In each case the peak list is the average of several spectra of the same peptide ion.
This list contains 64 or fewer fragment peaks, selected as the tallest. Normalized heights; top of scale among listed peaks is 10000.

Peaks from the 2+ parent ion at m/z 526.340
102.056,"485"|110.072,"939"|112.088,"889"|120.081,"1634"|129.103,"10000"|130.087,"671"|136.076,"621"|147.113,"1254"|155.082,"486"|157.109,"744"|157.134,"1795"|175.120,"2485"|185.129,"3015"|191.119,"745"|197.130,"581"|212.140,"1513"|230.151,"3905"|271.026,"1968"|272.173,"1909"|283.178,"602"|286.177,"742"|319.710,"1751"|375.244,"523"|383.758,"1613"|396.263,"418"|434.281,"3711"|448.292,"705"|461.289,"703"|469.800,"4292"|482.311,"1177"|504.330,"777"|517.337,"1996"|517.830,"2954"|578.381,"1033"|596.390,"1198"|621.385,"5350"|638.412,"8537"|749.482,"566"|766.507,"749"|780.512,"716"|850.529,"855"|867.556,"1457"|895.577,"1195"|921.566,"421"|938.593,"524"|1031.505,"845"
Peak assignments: 112.088 [immonium R-NH3], 157.109 [y1-H2O], 157.134 [a2], 175.120 [y1], 185.129 [b2], 212.140 [int(TK-H2O)], 230.151 [int(TK)], 272.173 [y2], 286.177 [b3], 319.710 [y5^2+], 375.244 [y6-NH3^2+], 383.758 [y6^2+], 396.263 [b4-H2O], 434.281 [y7^2+], 461.289 [y8-NH3^2+], 469.800 [y8^2+], 517.337 [prec-H2O^2+], 517.830 [prec-NH3^2+], 621.385 [y5-NH3], 638.412 [y5], 749.482 [y6-NH3], 766.507 [y6], 780.512 [b7], 850.529 [y7-NH3], 867.556 [y7], 921.566 [y8-NH3], 938.593 [y8]
Best hit: IATKPLRPR - 0.99
Modified residues: none; Formula: C47H86N16O11; Cleavages seen: 6 of 8

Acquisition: Sample: Escherichia coli. Precursors were fragmented using HCD.